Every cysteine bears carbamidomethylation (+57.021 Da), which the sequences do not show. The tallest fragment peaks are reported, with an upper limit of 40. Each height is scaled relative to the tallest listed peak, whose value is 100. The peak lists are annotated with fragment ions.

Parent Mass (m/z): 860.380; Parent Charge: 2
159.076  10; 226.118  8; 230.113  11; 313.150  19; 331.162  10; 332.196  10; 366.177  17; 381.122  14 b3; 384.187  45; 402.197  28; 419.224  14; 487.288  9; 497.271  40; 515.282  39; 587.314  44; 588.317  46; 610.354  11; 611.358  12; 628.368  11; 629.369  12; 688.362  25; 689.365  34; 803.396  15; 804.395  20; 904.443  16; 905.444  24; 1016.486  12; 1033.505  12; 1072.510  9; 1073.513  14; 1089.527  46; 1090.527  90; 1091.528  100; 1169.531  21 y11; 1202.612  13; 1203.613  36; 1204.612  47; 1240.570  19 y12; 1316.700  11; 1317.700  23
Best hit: YGCVAGYP[Oxidation]NGTFAGNR [0.35]; alternatively other [0.65]

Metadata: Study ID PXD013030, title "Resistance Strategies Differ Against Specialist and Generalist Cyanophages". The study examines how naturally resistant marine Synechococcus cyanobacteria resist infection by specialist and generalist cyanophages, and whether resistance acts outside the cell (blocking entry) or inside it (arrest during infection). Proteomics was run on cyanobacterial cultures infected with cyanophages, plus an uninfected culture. Sample details: organism: Synechococcus; treatment: cyanophage infection. Protein cleavage by trypsin. MS instrument: Q Exactive | fragmentation: HCD.